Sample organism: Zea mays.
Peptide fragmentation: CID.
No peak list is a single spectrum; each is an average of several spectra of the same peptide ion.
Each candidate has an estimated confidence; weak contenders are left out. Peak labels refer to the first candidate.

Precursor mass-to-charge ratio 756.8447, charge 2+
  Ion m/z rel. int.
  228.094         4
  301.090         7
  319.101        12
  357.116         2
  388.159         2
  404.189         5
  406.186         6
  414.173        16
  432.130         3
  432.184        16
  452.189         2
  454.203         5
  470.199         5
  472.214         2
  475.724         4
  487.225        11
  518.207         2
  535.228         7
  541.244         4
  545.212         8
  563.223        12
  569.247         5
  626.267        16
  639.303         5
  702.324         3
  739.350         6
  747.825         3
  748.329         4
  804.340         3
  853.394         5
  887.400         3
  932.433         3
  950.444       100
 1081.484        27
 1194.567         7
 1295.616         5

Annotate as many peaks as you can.
y4: 406.186
y5 +Y: 569.247
y6 +G: 626.267
y7 +I: 739.350
y8 +N: 853.394
y9 +P: 950.444
y9^2: 475.724
y10 +M: 1081.484
y10^2: 541.244
y11 +L: 1194.567
y12 +T: 1295.616
b3 +GC(+57.02)T: 319.101
b4 +L: 432.184
b5 +M: 563.223
b8 +PNI: 887.400
y9-H2O: 932.433
y12-H2O^2: 639.303
b3-H2O: 301.090
b4-H2O: 414.173
b5-H2O: 545.212
a4: 404.189
a5: 535.228
p-H2O^2: 747.825
p-NH3^2: 748.329

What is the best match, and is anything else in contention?
GC(+57.02)TLMPNIGYGSDK (0.99)

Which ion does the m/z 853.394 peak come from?
The signal at m/z 853.394 corresponds to y8, namely the last 8 residues (NIGYGSDK), charge 1+.

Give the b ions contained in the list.
b3, b4, b5 and b8.